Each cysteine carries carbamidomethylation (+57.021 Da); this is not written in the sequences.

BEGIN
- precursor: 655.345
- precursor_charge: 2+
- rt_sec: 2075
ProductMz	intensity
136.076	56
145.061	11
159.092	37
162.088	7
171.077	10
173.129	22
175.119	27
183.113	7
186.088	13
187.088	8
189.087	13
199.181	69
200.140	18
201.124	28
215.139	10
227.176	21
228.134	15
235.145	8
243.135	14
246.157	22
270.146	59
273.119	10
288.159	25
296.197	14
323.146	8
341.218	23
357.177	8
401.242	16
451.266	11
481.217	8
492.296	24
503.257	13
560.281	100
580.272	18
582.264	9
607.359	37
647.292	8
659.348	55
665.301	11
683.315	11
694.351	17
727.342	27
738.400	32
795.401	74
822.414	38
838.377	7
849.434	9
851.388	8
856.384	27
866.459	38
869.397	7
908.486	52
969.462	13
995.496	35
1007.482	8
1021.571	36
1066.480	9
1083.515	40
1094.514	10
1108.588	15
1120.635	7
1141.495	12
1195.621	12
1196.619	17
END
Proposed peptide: IINIEFGNFDK
Certainty: 99%
Molecular formula: C61H92N14O18
Calculated monoisotopic mass: 1308.6714 Da
Intensity explained: 18%
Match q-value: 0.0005
Measured neutral mass: 1308.675 Da
Interpreted peaks:
- 580.27: y(5)
- 727.34: y(6) +F
- 856.38: y(7) +E
- 969.46: y(8) +I
- 1083.52: y(9) +N
- 227.18: b(2) +II
- 341.22: b(3) +N
- 838.38: y(7)-H2O
- 1066.48: y(9)-NH3
- 199.18: a(2)
Probable co-eluting peptide: NAHSATTWSGQYVGGAEAR, charge 3, m/z 654.98; its peaks: y(1) 175.12, b(2) 186.09, y(2) 246.16, b(3) 323.15, b(5) 481.22, y(5) 503.26, y(6) 560.28, b(6) 582.26, y(7) 659.35, b(7) 683.32, y(8) 822.41, b(11) 1141.50

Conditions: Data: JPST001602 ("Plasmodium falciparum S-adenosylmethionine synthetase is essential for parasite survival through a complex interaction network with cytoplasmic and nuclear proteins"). Conditions of this sample: organism: Plasmodium falciparum; strain: NF54; extract: streptavidin pull-down of biotinylated proteins; method: nanoLC-MS/MS Orbitrap Exploris 480 DDA positive mode. The proteins were cleaved with trypsin. Note that fragmentation was by HCD.